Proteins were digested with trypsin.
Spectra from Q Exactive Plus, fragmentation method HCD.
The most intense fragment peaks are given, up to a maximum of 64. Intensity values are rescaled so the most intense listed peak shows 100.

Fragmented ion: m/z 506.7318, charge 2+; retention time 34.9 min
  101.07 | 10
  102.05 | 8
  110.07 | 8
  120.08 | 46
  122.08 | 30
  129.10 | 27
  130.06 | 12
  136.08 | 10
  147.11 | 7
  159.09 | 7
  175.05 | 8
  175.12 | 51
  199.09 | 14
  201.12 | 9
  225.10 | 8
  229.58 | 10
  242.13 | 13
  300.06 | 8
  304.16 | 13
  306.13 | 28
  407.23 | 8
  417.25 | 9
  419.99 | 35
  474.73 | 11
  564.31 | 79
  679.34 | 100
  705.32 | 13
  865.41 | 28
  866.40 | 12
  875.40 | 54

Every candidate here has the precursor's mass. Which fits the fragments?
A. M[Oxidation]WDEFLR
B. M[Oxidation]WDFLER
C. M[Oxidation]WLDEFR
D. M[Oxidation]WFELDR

Option B.

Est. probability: 99%
Identified fragments: 102.05 (imm(E)), 120.08 (imm(F)), 159.09 (imm(W)), 175.12 (y_1), 304.16 (y_2), 306.13 (a_2), 417.25 (y_3), 474.73 (precursor-CH4SO++), 564.31 (y_4), 679.34 (y_5), 865.41 (y_6)